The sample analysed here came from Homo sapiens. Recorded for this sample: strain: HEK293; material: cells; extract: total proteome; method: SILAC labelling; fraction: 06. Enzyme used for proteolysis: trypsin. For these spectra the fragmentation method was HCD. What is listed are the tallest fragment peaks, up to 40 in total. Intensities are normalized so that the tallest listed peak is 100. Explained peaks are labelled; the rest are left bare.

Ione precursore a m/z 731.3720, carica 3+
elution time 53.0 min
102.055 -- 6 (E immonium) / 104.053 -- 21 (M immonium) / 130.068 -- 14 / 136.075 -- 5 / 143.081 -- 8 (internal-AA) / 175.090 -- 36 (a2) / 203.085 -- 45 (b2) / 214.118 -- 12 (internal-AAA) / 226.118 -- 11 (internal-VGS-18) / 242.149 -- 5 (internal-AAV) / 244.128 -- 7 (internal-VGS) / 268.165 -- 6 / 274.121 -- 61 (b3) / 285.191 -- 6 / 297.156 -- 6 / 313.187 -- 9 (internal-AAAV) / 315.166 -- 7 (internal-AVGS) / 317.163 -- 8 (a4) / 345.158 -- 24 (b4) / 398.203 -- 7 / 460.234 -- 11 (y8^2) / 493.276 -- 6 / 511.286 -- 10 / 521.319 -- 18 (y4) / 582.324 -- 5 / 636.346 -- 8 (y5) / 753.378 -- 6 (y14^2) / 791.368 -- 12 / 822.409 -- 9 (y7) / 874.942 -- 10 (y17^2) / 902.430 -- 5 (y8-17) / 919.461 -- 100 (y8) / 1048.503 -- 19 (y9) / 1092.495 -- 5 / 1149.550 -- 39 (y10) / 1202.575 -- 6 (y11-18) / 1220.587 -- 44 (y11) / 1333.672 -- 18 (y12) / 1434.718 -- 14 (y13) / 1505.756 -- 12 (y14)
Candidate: MAAAVGSVATLATEPGEDAFRK (99%)
Modifications: none
Monoisotopic mass: 2191.0943 Da
Share of listed intensity explained: 88%
Protein: Nucleic acid dioxygenase ALKBH1 (ALKBH1, Q13686)